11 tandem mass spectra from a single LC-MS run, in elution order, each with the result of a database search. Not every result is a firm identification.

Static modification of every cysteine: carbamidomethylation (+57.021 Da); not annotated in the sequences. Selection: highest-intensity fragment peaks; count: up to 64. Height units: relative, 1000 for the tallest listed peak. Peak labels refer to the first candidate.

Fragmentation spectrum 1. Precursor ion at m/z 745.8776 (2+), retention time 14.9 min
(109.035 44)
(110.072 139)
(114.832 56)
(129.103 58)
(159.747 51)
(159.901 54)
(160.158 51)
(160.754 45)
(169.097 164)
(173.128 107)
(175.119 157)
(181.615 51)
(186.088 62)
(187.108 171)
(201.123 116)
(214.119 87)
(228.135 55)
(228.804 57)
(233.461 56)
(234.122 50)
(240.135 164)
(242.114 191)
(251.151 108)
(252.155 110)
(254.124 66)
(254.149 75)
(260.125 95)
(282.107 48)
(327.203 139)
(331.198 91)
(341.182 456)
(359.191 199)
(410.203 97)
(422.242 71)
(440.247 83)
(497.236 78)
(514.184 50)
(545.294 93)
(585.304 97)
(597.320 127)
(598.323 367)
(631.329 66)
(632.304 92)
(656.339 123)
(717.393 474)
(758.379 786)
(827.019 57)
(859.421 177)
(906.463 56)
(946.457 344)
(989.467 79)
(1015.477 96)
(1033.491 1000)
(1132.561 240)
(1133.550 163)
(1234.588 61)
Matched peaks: 175.119 [y1 +R], 758.379 [y7], 859.421 [y8 +T], 946.457 [y9 +S], 1033.491 [y10 +S], 1132.561 [y11 +V], 187.108 [b2 +VS], 359.191 [b4 +AT], 545.294 [b6 +VS], 1015.477 [y10-H2O], 169.097 [b2-H2O], 240.135 [b3-H2O], 341.182 [b4-H2O], 440.247 [b5-H2O], 331.198 [a4], 173.128 [internal TV-CO], 201.123 [internal TV], 242.114 [internal SAT-H2O], 260.125 [internal SAT]
Best candidate: VSATVSSTPSSNTPR, 99%

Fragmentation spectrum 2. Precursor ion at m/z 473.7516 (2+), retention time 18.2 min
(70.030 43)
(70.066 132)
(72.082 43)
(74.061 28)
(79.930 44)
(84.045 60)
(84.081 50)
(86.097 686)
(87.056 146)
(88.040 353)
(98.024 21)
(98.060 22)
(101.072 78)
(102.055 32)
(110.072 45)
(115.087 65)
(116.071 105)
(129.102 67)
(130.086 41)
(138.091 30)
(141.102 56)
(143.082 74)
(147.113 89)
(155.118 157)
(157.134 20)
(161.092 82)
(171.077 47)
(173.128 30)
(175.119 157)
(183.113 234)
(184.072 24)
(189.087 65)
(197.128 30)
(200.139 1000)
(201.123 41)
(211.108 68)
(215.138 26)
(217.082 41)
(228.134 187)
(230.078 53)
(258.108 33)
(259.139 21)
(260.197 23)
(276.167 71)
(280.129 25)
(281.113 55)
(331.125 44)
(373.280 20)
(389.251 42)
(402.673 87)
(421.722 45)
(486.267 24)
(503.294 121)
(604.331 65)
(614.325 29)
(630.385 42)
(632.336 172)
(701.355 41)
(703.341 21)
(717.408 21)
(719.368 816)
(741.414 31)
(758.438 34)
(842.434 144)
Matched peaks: 175.119 [y1 +R], 276.167 [y2 +T], 389.251 [y3 +I], 503.294 [y4 +N], 632.336 [y5 +E], 719.368 [y6 +S], 228.134 [b2 +NL], 259.139 [y2-NH3], 486.267 [y4-NH3], 614.325 [y5-H2O], 701.355 [y6-H2O], 211.108 [b2-NH3], 87.056 [a1], 200.139 [a2], 173.128 [internal LS-CO], 183.113 [internal LS-H2O], 189.087 [internal SE-CO], 197.128 [internal IT-H2O], 201.123 [internal LS], 215.138 [internal IT], 217.082 [internal SE], 331.125 [internal SEN], 74.061 [immonium T], 84.045 [immonium E-H2O], 86.097 [immonium L/I], 102.055 [immonium E]
Best candidate: NLSENITR, 99%

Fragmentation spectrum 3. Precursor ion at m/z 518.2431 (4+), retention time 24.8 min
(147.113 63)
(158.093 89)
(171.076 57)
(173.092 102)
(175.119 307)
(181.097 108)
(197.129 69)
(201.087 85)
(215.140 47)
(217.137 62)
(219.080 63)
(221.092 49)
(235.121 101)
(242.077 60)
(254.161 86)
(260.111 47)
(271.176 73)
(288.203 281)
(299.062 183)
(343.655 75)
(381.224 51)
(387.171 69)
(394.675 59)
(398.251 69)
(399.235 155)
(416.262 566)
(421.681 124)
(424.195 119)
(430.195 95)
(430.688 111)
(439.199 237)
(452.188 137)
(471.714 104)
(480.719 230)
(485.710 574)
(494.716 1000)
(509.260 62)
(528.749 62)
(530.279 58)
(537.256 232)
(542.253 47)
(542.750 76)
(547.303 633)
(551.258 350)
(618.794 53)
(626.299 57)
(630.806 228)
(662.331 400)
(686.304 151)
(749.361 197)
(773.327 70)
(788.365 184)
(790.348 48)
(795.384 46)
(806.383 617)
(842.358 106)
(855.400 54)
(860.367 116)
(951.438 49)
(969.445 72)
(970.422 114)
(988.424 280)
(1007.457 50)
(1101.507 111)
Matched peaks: 175.119 [y1 +R], 288.203 [y2 +I], 416.262 [y3 +Q], 547.303 [y4 +M], 662.331 [y5 +D], 749.361 [y6 +S], 806.383 [y7 +G], 969.445 [y8 +Y], 201.087 [b2 +AE], 452.188 [b4 +NH], 686.304 [b6 +PH], 343.655 [b6^2+], 773.327 [b7 +S], 387.171 [b7^2+], 860.367 [b8 +S], 430.688 [b8^2+], 988.424 [b9 +Q], 494.716 [b9^2+], 1101.507 [b10 +L], 551.258 [b10^2+], 158.093 [y1-NH3], 271.176 [y2-NH3], 398.251 [y3-H2O], 399.235 [y3-NH3], 530.279 [y4-NH3], 788.365 [y7-H2O], 951.438 [y8-H2O], 842.358 [b8-H2O], 421.681 [b8-H2O^2+], 970.422 [b9-H2O], 485.710 [b9-H2O^2+], 542.253 [b10-H2O^2+], 542.750 [b10-NH3^2+], 173.092 [a2], 424.195 [a4], 221.092 [internal YG], 235.121 [internal HP]
Best candidate: AENHPHSSQLYGSDMQIR, 99%

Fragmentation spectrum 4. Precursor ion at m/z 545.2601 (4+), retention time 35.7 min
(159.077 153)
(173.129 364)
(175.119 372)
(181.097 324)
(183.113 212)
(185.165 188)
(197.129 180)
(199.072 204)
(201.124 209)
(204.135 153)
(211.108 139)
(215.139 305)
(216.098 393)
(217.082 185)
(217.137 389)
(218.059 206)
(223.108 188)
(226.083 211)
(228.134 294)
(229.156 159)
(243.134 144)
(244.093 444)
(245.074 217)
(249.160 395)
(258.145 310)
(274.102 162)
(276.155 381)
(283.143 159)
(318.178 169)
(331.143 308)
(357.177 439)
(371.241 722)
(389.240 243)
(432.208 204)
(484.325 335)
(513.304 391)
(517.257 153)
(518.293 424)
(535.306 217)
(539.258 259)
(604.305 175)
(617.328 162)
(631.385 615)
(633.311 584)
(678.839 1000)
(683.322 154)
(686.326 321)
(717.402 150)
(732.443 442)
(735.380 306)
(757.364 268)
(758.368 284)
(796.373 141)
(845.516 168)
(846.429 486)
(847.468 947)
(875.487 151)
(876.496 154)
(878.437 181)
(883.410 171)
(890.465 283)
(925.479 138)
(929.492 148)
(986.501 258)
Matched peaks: 276.155 [y2 +EK], 389.240 [y3 +I], 633.311 [y5 +DE], 796.373 [y6 +Y], 883.410 [y7 +S], 228.134 [b2 +LN], 357.177 [b3 +E], 258.145 [y2-H2O], 211.108 [b2-NH3], 683.322 [b12-NH3^2+]
Best candidate: LNEIYVHHTGMSYDEIEK, 90%

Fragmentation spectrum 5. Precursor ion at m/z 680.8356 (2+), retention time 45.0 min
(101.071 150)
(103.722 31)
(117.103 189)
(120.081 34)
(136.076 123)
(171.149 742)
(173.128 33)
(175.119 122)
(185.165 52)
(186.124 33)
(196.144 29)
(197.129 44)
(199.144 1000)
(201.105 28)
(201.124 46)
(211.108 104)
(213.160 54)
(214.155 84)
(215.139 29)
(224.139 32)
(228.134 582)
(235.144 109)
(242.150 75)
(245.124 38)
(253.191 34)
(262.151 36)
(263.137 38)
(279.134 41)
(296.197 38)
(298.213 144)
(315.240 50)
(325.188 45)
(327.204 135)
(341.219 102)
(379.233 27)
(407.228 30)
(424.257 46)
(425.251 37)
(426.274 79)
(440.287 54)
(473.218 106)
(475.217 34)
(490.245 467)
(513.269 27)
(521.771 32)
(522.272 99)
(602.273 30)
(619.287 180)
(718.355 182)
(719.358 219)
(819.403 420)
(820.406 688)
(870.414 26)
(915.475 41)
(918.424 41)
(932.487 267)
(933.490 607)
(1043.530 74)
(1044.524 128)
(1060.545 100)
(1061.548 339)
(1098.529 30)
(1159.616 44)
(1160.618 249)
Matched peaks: 870.414 [y8], 1098.529 [y10 +EV], 263.137 [b2 +YV], 245.124 [b2-H2O], 235.144 [a2], 120.081 [immonium F], 136.076 [immonium Y]
Best candidate: YVEVDFSSVTSK, 45%; none of these, 55%
Likely interfering peptide: VVVQLTVEPMSR, 2+, precursor 679.38. Ions: 175.119 [y1], 199.144 [b2], 262.151 [y2], 298.213 [b3], 426.274 [b4], 490.245 [y4], 619.287 [y5], 718.355 [y6], 819.403 [y7], 932.487 [y8], 1060.545 [y9], 1159.616 [y10]

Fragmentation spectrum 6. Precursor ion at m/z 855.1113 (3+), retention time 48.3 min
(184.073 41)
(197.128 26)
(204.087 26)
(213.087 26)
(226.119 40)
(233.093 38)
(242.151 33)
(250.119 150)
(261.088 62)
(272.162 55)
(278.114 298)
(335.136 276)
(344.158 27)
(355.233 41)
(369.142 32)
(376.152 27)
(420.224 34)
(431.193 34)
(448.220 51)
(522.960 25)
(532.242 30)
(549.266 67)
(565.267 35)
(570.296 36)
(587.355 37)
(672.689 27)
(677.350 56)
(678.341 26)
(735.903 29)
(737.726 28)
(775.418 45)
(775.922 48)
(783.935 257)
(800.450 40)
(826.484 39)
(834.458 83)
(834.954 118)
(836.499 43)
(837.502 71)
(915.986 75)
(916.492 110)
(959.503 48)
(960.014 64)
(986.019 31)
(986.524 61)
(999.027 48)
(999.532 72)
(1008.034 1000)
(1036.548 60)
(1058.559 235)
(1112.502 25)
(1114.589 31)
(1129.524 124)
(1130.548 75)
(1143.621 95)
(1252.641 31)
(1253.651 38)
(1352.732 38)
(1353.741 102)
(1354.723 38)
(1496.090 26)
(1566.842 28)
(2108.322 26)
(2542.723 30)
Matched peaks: 587.355 [y5], 1566.842 [y14], 783.935 [y14^2+], 834.458 [y15^2+ +T], 915.986 [y16^2+ +Y], 959.503 [y17^2+ +S], 1008.034 [y18^2+ +P], 1058.559 [y19^2+ +T], 1143.621 [y21^2+ +GL], 278.114 [b2 +NY], 335.136 [b3 +G], 448.220 [b4 +L], 549.266 [b5 +T], 1114.589 [y10-NH3], 775.418 [y14-NH3^2+], 999.027 [y18-H2O^2+], 999.532 [y18-NH3^2+], 261.088 [b2-NH3], 431.193 [b4-NH3], 532.242 [b5-NH3], 250.119 [a2], 420.224 [a4], 226.119 [internal PQ], 242.151 [internal QL], 272.162 [internal GLT], 775.922 [y14-NH3^2+ iso1], 834.954 [y15^2+ iso1], 916.492 [y16^2+ iso1]
Best candidate: NYGLTPSYTPPQLTAESRPITTR, 90%

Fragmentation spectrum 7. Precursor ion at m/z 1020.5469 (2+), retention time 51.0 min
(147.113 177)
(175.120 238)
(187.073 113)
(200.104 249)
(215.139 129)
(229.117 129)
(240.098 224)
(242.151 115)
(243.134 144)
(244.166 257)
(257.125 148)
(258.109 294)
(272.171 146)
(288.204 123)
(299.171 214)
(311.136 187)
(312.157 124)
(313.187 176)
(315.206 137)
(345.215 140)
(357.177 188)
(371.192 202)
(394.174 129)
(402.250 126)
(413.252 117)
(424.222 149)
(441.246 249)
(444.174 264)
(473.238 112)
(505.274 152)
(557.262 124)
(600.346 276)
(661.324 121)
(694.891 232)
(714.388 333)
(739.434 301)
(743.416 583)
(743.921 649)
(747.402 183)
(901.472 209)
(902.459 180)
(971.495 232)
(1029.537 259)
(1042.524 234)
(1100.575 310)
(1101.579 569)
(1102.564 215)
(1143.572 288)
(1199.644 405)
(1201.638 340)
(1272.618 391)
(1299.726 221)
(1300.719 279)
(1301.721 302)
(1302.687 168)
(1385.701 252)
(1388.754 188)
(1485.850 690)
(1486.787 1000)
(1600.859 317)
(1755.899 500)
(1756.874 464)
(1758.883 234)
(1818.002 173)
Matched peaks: 175.120 [y1 +R], 402.250 [y3 +LN], 600.346 [y5 +PT], 714.388 [y6 +N], 971.495 [y9 +AAD], 1042.524 [y10 +A], 1143.572 [y11 +T], 1272.618 [y12 +E], 1385.701 [y13 +L], 242.151 [b2 +LQ], 299.171 [b3 +G], 441.246 [b5 +AA], 424.222 [b5-NH3], 413.252 [a5]
Best candidate: LQGAAITLETAAADNPTLNR, 99%

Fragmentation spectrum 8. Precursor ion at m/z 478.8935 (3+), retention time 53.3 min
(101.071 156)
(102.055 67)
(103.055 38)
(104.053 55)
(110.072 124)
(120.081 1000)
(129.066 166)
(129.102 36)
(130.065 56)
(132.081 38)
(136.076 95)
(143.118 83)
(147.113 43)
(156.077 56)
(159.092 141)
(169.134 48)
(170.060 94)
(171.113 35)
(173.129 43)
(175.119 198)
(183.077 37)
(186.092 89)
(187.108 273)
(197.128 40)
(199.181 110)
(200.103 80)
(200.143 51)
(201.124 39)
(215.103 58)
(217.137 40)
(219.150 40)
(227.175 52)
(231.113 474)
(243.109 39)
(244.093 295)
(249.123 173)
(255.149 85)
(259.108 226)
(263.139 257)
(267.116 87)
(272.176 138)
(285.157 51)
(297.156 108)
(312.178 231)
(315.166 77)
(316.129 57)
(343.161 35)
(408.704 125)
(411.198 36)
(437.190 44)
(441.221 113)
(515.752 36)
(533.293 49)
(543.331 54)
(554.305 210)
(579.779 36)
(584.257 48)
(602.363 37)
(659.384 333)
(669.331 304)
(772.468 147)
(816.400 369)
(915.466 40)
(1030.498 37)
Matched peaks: 175.119 [y1 +R], 312.178 [y2 +H], 441.221 [y3 +E], 554.305 [y4 +L], 669.331 [y5 +D], 816.400 [y6 +F], 408.704 [y6^2+], 915.466 [y7 +V], 1030.498 [y8 +D], 515.752 [y8^2+], 579.779 [y10^2+ +GA], 259.108 [b2-H2O], 316.129 [b3-H2O], 102.055 [a1], 249.123 [a2], 101.071 [internal GA-CO], 129.066 [internal GA], 187.108 [internal DV-CO], 215.103 [internal DV], 244.093 [internal GAD], 343.161 [internal GADV], 110.072 [immonium H], 120.081 [immonium F]
Best candidate: EFGADVFDLEHR, 99%

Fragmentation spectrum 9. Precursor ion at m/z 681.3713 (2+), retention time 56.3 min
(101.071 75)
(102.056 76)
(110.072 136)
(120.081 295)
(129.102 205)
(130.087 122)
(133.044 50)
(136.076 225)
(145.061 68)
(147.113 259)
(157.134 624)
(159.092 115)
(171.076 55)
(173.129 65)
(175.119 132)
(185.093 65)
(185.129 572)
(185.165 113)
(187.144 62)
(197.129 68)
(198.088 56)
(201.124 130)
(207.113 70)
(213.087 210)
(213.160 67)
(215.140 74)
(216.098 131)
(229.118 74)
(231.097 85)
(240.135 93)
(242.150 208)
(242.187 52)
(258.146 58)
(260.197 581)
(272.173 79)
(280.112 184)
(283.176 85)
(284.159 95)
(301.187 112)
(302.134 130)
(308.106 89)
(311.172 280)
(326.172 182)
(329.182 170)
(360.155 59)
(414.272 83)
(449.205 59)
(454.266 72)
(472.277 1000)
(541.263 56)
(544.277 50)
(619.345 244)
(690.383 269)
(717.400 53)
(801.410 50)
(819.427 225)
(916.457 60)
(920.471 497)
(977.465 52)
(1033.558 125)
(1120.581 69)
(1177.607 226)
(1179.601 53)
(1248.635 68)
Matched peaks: 147.113 [y1 +K], 260.197 [y2 +L], 472.277 [y4 +PD], 619.345 [y5 +F], 690.383 [y6 +A], 819.427 [y7 +E], 920.471 [y8 +T], 1033.558 [y9 +L], 1120.581 [y10 +S], 1177.607 [y11 +G], 185.129 [b2 +LA], 242.150 [b3 +G], 329.182 [b4 +S], 129.102 [y1-H2O], 130.087 [y1-NH3], 242.187 [y2-H2O], 454.266 [y4-H2O], 801.410 [y7-H2O], 311.172 [b4-H2O], 157.134 [a2], 301.187 [a4], 145.061 [internal GS], 173.129 [internal SL-CO], 185.093 [internal PD-CO], 187.144 [internal LT-CO], 197.129 [internal LT-H2O], 198.088 [internal AGS-H2O], 201.124 [internal SL], 213.087 [internal PD], 215.140 [internal LT], 216.098 [internal AGS], 229.118 [internal DL], 231.097 [internal TE], 240.135 [internal GSL-H2O], 258.146 [internal GSL], 302.134 [internal TEA], 326.172 [internal PDL], 360.155 [internal FPD], 449.205 [internal TEAF], 102.056 [immonium E], 120.081 [immonium F]
Best candidate: LAGSLTEAFPDLK, 99%

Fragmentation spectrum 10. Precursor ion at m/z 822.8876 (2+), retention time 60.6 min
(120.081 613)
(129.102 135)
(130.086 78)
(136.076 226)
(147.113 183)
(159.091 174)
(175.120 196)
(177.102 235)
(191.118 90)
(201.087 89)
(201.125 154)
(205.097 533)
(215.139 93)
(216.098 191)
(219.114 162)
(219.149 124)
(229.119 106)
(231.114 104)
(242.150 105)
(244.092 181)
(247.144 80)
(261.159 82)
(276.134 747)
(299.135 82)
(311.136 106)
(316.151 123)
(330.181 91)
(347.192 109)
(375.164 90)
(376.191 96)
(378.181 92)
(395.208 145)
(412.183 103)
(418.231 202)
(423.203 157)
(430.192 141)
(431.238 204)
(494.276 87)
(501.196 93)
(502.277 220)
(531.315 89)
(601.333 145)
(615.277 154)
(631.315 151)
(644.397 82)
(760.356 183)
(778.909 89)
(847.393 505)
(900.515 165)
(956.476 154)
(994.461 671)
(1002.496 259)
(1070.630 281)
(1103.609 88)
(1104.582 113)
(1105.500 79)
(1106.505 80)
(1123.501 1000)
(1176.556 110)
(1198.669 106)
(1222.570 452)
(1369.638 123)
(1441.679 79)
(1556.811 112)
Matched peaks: 175.120 [y1 +R], 431.238 [y4 +GAQ], 502.277 [y5 +A], 631.315 [y6 +E], 760.356 [y7 +E], 847.393 [y8 +S], 994.461 [y9 +F], 1123.501 [y10 +E], 1222.570 [y11 +V], 1369.638 [y12 +F], 205.097 [b2 +GF], 276.134 [b3 +A], 423.203 [b4 +F], 1105.500 [y10-H2O], 177.102 [a2], 395.208 [a4], 191.118 [internal FA-CO], 201.087 [internal EA], 201.125 [internal VE-CO], 219.114 [internal FA], 219.149 [internal FV-CO], 229.119 [internal VE], 247.144 [internal FV], 120.081 [immonium F], 1106.505 [y10-H2O iso1]
Best candidate: GFAFVEFSEEAGAQR, 99%

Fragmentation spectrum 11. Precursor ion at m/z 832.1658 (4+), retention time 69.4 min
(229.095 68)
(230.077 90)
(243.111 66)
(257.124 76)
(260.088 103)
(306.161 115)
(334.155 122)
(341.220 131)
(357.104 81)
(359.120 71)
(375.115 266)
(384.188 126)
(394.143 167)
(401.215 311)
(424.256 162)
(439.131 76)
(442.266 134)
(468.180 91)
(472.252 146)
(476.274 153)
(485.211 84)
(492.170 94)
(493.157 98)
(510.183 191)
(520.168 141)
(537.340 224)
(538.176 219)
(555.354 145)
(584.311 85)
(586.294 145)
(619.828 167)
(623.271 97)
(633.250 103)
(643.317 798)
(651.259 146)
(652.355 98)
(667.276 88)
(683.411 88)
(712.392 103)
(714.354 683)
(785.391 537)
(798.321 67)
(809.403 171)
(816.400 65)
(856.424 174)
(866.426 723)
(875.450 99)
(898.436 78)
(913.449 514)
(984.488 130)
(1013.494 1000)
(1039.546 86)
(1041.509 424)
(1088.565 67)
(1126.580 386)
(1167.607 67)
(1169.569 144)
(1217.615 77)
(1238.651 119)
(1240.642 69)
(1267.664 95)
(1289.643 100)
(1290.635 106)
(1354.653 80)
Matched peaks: 401.215 [y3 +PER], 472.252 [y4 +A], 586.294 [y5 +N], 643.317 [y6 +G], 714.354 [y7 +A], 785.391 [y8 +A], 856.424 [y9 +A], 913.449 [y10 +G], 984.488 [y11 +A], 1041.509 [y12 +G], 1169.569 [y13 +Q], 1354.653 [y16 +GGA], 341.220 [b3 +LVQ], 442.266 [b4 +T], 555.354 [b5 +I], 683.411 [b6 +Q], 1039.546 [b9 +NNQ], 1167.607 [b10 +Q], 1238.651 [b11 +A], 384.188 [y3-NH3], 424.256 [b4-H2O], 537.340 [b5-H2O], 229.095 [internal NN], 243.111 [internal QN], 257.124 [internal QQ], 394.143 [internal FMD], 485.211 [internal QNNQ]
Best candidate: LVQTIQNNQQAFMDLLNGGAQGAGAAAGNAPER, 99%
Likely interfering peptide: SGDDYLFGGFESLEK, 2+, precursor 832.38. Ions: 260.088 [b3], 375.115 [b4], 476.274 [y4], 538.176 [b5], 651.259 [b6], 809.403 [y7], 866.426 [y8], 1013.494 [y9], 1126.580 [y10], 1289.643 [y11]

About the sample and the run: Apparently 1 µg total protein injected on a Q Exactive with a 12 cm column at room temperature; acetic acid may have been used in extraction. The protease here was trypsin. Peptides were fragmented with HCD.